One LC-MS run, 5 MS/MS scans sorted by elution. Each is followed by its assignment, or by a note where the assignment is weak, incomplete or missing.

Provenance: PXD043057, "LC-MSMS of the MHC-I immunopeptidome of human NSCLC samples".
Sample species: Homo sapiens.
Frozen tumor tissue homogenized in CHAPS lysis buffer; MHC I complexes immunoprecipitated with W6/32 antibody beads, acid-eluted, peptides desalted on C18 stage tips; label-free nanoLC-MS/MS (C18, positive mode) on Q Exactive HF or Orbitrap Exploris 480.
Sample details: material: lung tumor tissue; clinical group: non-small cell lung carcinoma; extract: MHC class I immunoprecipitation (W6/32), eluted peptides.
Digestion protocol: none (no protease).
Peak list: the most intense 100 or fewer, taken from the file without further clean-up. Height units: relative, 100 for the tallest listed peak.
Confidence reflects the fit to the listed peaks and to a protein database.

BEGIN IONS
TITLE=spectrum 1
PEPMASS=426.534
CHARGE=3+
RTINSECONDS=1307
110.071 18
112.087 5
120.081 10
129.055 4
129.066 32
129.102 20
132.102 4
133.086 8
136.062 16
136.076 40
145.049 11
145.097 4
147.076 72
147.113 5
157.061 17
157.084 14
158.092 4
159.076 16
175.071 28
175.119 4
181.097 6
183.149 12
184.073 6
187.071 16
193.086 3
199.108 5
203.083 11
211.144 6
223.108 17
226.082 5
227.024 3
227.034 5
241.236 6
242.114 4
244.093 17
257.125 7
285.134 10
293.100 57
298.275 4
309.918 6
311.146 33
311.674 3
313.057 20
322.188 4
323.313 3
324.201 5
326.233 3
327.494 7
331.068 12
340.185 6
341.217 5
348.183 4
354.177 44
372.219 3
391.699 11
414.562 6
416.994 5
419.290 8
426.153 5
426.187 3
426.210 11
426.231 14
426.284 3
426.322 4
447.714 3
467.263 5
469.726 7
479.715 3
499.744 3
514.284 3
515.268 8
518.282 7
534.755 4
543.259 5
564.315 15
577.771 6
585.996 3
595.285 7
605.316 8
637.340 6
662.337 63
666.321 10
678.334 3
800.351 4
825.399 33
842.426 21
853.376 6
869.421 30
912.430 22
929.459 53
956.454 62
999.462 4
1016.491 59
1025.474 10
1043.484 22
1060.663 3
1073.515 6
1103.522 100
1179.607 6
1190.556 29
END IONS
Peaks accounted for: 322.188 is y2 +RF | 311.674 is y5^2 +SGR | 340.185 is y6^2 +G | 842.426 is y7 +Y | 929.459 is y8 +S | 1016.491 is y9 +S | 1103.522 is y10 +S | 1190.556 is y11 +S | 175.071 is b2 +SS | 518.282 is y4-NH3 | 605.316 is y5-NH3 | 662.337 is y6-NH3 | 825.399 is y7-NH3 | 912.430 is y8-NH3 | 999.462 is y9-NH3 | 499.744 is y9-H2O^2 | 543.259 is y10-H2O^2 | 157.061 is b2-H2O | 244.093 is b3-H2O | 147.076 is a2 | 112.087 is immonium R-NH3 | 120.081 is immonium F | 136.076 is immonium Y
Ranked matches:
- SSSSSYGSGRRF 0.99
Bond coverage: 8 of 11 | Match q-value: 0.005 | Observed mass: 1276.580 Da

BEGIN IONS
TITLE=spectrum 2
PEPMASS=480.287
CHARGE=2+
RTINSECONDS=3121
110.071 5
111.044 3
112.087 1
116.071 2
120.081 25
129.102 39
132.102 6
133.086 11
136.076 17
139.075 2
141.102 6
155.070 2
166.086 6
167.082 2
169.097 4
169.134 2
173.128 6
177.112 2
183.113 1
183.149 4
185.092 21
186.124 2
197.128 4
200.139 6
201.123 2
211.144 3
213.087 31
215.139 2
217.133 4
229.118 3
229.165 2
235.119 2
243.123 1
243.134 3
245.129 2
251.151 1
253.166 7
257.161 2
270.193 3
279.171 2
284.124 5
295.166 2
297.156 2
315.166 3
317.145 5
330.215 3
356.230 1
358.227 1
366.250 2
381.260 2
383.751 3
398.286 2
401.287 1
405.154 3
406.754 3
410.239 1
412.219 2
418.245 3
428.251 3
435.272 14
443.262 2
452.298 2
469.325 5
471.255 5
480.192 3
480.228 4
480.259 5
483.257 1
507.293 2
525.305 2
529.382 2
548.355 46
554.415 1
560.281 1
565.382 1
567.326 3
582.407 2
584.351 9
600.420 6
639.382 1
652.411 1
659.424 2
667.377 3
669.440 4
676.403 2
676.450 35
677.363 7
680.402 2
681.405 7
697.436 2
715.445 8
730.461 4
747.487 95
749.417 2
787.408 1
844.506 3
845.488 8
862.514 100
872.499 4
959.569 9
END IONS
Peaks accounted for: 166.086 is y1 +F | 279.171 is y2 +I | 435.272 is y3 +R | 548.355 is y4 +I | 676.450 is y5 +K | 747.487 is y6 +A | 862.514 is y7 +D | 213.087 is b2 +PD | 284.124 is b3 +A | 412.219 is b4 +K | 525.305 is b5 +I | 681.405 is b6 +R | 418.245 is y3-NH3 | 659.424 is y5-NH3 | 330.215 is y5-NH3^2 | 730.461 is y6-NH3 | 844.506 is y7-H2O | 845.488 is y7-NH3 | 507.293 is b5-H2O | 185.092 is a2 | 959.569 is precursor | 200.139 is int(AK) | 270.193 is int(IR) | 315.166 is int(DAK) | 398.286 is int(KIR) | 428.251 is int(DAKI) | 469.325 is int(AKIR) | 112.087 is immonium R-NH3 | 120.081 is immonium F
Ranked matches:
- PDAKIRIF 0.99
Bond coverage: 7 of 7 | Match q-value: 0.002 | Observed mass: 958.559 Da

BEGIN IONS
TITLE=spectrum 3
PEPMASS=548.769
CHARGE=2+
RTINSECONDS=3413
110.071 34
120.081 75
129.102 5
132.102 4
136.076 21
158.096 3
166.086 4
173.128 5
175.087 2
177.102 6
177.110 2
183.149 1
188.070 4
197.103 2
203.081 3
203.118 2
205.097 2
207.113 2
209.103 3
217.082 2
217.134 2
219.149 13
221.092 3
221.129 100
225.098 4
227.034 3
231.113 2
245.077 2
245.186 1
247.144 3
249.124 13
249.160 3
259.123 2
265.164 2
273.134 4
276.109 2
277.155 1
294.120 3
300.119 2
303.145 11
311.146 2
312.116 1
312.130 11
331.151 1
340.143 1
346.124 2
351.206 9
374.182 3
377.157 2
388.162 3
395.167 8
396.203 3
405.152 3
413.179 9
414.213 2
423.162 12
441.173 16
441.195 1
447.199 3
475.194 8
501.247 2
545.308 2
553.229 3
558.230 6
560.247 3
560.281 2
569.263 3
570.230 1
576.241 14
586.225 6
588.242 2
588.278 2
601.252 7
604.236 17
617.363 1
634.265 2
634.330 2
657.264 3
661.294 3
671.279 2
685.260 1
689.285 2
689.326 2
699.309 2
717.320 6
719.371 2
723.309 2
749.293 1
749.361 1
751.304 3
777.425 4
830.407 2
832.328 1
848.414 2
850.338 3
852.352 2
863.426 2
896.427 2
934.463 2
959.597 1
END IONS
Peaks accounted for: 132.102 is y1 +L | 245.186 is y2 +L | 545.308 is y4 +HY | 719.371 is y6 +SS | 848.414 is y7 +E | 249.124 is b2 +TF | 689.285 is b6 | 852.352 is b7 +Y | 830.407 is y7-H2O | 231.113 is b2-H2O | 671.279 is b6-H2O | 221.129 is a2 | 661.294 is a6 | 197.103 is int(SH-CO) | 217.082 is int(ES) | 225.098 is int(SH) | 249.160 is int(YL-CO) | 277.155 is int(YL) | 294.120 is int(SSH-H2O) | 312.130 is int(SSH) | 388.162 is int(SHY) | 414.213 is int(HYL) | 441.173 is int(ESSH) | 475.194 is int(SSHY) | 501.247 is int(SHYL) | 110.071 is immonium H | 120.081 is immonium F | 136.076 is immonium Y
Ranked matches:
- TFESSHYLL 0.99
Bond coverage: 6 of 8 | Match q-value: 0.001 | Observed mass: 1095.523 Da
Probable second peptide in the scan: VFTDEMAHF [z=2] - 166.086 is y1 | 247.144 is b2 | 303.145 is y2 | 374.182 is y3 | 634.265 is y5 | 749.293 is y6 | 850.338 is y7

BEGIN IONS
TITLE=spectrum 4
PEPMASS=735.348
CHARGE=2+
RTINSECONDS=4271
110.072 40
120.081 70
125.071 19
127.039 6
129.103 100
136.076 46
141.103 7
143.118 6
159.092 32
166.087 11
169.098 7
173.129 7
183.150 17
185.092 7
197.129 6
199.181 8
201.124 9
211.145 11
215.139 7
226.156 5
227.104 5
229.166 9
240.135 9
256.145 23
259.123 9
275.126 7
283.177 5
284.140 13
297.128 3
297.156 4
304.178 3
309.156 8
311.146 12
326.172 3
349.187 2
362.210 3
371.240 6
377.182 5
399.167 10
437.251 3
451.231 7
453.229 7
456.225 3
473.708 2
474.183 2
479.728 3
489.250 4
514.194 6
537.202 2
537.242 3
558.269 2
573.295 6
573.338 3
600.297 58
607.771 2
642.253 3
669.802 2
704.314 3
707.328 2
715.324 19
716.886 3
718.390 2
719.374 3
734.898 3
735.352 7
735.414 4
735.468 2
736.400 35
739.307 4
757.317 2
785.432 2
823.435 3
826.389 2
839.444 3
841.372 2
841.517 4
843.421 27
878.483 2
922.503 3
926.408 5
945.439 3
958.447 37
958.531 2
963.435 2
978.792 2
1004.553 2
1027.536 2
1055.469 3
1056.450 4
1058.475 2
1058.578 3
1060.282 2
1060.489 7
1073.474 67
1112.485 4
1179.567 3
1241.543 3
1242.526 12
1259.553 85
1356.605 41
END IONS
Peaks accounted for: 166.087 is y1 +F | 297.128 is y2 +M | 453.229 is y3 +R | 600.297 is y4 +F | 715.324 is y5 +D | 843.421 is y6 +K | 958.447 is y7 +D | 479.728 is y7^2 | 1073.474 is y8 +D | 537.242 is y8^2 | 1259.553 is y9 +W | 1356.605 is y10 +P | 211.145 is b2 +IP | 826.389 is y6-NH3 | 1055.469 is y8-H2O | 1056.450 is y8-NH3 | 1241.543 is y9-H2O | 1242.526 is y9-NH3 | 669.802 is y10-H2O^2 | 183.150 is a2 | 735.352 is precursor^2 | 256.145 is int(PW-CO) | 284.140 is int(PW) | 304.178 is int(FR) | 399.167 is int(PWD) | 474.183 is int(DDKD) | 514.194 is int(PWDD) | 757.317 is int(PWDDKD) | 120.081 is immonium F | 159.092 is immonium W
Ranked matches:
- IPWDDKDFRMF 0.99
Bond coverage: 10 of 10 | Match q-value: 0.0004 | Observed mass: 1468.681 Da

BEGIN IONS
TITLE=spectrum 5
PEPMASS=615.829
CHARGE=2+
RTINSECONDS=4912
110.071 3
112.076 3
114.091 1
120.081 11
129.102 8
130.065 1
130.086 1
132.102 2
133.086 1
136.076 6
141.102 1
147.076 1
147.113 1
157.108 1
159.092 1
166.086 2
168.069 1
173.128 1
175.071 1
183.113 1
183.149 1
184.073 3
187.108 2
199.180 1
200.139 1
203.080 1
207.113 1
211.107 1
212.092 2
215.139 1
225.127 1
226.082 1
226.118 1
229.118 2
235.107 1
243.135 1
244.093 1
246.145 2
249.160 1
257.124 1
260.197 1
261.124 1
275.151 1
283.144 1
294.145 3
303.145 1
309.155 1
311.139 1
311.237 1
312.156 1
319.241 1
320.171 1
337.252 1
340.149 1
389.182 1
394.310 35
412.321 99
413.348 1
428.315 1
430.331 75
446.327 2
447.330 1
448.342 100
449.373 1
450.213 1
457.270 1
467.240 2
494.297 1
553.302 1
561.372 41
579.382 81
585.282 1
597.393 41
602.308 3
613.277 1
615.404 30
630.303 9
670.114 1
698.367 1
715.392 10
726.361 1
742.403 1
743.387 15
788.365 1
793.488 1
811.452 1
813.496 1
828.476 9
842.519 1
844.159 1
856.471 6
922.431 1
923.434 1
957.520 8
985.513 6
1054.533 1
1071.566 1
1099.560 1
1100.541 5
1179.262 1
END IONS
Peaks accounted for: 132.102 is y1 +L | 246.145 is y2 +N | 320.171 is b2 +RY | 467.240 is b3 +F | 630.303 is b4 +Y | 743.387 is b5 +L | 856.471 is b6 +L | 985.513 is b7 +E | 1099.560 is b8 +N | 114.091 is y1-H2O | 229.118 is y2-NH3 | 303.145 is b2-NH3 | 450.213 is b3-NH3 | 613.277 is b4-NH3 | 726.361 is b5-NH3 | 602.308 is a4 | 715.392 is a5 | 828.476 is a6 | 957.520 is a7 | 1071.566 is a8 | 120.081 is immonium F | 136.076 is immonium Y
Ranked matches:
- RYFYLLENL 0.55
- RYFYLLENI 0.30
Leucine and isoleucine cannot be told apart here.
Observed mass: 1229.643 Da